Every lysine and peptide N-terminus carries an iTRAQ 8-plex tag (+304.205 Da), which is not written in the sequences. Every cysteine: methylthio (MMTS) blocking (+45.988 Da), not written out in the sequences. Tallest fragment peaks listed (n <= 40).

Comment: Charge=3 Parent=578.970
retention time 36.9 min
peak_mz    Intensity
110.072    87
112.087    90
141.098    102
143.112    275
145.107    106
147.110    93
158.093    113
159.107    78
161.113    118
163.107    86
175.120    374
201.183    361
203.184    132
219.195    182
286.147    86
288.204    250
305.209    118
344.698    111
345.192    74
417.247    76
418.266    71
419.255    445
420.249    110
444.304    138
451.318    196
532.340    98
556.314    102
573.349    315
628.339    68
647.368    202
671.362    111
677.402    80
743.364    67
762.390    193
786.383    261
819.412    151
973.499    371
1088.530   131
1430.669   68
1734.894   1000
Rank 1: NLDDGIDDERLR, near certain, 99%
Mods: only the fixed ones
Calculated mass: 1733.8851 Da
Explained intensity: 61%
Bond coverage: 9 of 11
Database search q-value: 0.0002
Residues the ladder does not order: I6-D8
Labelled peaks: 175.120 y1, 288.204 y2, 444.304 y3, 573.349 y4, 973.499 y8, 1088.530 y9, 419.255 b1, 532.340 b2, 647.368 b3, 762.390 b4, 819.412 b5, 158.093 y1-NH3, 556.314 y4-NH3, 786.383 y6-NH3, 1430.669 b10-NH3, 1734.894 precursor, 112.087 immonium R-NH3

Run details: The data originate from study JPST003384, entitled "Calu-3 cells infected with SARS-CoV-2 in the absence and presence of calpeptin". The sample originates from Homo sapiens. Experimental condition: strain: Calu-3; material: cells. Peptides were generated by digestion with trypsin. The instrument in this experiment was TripleTOF 5600.